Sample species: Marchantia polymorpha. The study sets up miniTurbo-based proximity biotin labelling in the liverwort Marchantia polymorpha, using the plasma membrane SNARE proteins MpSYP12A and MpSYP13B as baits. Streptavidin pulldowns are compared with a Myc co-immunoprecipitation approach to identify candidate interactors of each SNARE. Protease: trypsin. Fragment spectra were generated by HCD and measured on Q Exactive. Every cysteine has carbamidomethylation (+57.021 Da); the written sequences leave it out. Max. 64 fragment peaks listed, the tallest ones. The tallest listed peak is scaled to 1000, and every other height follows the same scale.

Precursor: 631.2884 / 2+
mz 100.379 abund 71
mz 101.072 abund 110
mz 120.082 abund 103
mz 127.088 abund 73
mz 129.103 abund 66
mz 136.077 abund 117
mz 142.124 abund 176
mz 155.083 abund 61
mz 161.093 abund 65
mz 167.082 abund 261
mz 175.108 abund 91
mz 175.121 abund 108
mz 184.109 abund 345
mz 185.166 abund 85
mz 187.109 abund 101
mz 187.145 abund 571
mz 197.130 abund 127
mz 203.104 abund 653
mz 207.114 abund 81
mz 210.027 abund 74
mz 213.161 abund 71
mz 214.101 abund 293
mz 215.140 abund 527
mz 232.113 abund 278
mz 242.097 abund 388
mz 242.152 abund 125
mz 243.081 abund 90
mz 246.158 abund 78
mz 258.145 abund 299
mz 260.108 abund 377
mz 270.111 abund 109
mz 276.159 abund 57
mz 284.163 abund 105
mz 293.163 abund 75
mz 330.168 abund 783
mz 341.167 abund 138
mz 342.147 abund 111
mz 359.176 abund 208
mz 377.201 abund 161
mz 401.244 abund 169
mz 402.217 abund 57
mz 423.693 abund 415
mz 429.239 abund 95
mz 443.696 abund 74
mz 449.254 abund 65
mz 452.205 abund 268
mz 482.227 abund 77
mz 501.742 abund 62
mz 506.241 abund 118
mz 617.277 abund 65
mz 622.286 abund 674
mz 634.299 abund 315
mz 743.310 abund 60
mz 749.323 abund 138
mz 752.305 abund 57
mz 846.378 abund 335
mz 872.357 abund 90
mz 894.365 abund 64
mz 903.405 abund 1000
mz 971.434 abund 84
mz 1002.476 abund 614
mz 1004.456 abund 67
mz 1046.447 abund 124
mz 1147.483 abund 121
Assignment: QMVGPDQEMAR (99%)
Mods: none | Chemical formula: C50H84N16O18S2 | Calculated monoisotopic mass: 1260.5591 Da | Explained intensity: 50% | Bond coverage: 9 of 10 | From protein: MI domain-containing protein (AXG93_960s1220, A0A176VG49) | Position in protein: 350-360 | Protein's organism: Marchantia polymorpha | Measured neutral mass: 1260.562 Da | Stretches of unproven order: Q1-M2
Fragment annotation:
mz,ion
101.072,a1
127.088,internal GP-CO
155.083,internal GP
175.121,y1
232.113,a2
242.097,b2-H2O
243.081,b2-NH3
246.158,y2
260.108,b2
270.111,internal GPD
341.167,b3-H2O
342.147,b3-NH3
359.176,b3
377.201,y3
423.693,y7²⁺
443.696,y8-NH3²⁺
452.205,y8²⁺
501.742,y9²⁺
506.241,y4
617.277,y5-NH3
622.286,precursor-H2O²⁺
634.299,y5
749.323,y6
846.378,y7
903.405,y8
1002.476,y9